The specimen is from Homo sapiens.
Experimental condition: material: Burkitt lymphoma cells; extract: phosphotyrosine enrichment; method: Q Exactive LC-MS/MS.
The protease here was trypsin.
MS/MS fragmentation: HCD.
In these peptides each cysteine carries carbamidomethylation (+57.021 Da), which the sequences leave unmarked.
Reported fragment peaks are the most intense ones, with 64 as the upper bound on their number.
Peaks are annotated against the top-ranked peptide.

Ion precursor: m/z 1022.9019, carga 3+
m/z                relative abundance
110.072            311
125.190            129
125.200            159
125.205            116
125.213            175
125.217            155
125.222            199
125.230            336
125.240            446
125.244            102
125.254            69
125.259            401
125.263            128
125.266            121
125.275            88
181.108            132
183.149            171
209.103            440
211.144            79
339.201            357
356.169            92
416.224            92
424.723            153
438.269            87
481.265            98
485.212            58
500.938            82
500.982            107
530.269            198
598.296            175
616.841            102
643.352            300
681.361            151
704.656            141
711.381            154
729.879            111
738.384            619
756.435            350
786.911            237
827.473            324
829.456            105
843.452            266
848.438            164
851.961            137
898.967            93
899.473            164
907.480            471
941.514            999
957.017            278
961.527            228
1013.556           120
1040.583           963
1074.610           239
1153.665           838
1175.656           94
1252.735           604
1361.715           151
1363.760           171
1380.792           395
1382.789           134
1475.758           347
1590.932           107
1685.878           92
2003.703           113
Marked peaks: [(416.224, "y4"), (530.269, "y5 +N"), (643.352, "y6 +I"), (756.435, "y7 +I"), (827.473, "y8 +A"), (941.514, "y9 +N"), (1040.583, "y10 +V"), (1153.665, "y11 +L"), (1252.735, "y12 +V"), (1380.792, "y13 +Q"), (1590.932, "y15 +PL"), (209.103, "b2 +HA"), (356.169, "b3 +F"), (485.212, "b4 +E"), (598.296, "b5 +I"), (711.381, "b6 +I"), (848.438, "b7 +H"), (424.723, "b7^2"), (961.527, "b8 +L"), (481.265, "b8^2"), (1074.610, "b9 +L"), (1175.656, "b10 +T"), (616.841, "b11^2 +G"), (1361.715, "b12 +E"), (681.361, "b12^2"), (1475.758, "b13 +N"), (738.384, "b13^2"), (786.911, "b14^2 +P"), (843.452, "b15^2 +L"), (907.480, "b16^2 +Q"), (957.017, "b17^2 +V"), (1013.556, "b18^2 +L"), (1363.760, "y13-NH3"), (898.967, "b16-NH3^2"), (181.108, "a2"), (183.149, "internal PL-CO"), (211.144, "internal PL"), (339.201, "internal PLQ"), (438.269, "internal PLQV"), (110.072, "imm H"), (899.473, "b16-NH3^2 13C")]
Peptide call: HAFEIIHLLTGENPLQVLVNAIINSGPR picked at isotope +1
Estimated probability: 90%
Modifications: none
Molecular formula: C139H225N39O39
Theoretical neutral mass: 3064.6822 Da
Matched intensity: 76%
Precursor neutral mass: 3065.684 Da (M+1 peak)
Residues whose order the peaks leave open: H1-A2, S25-R28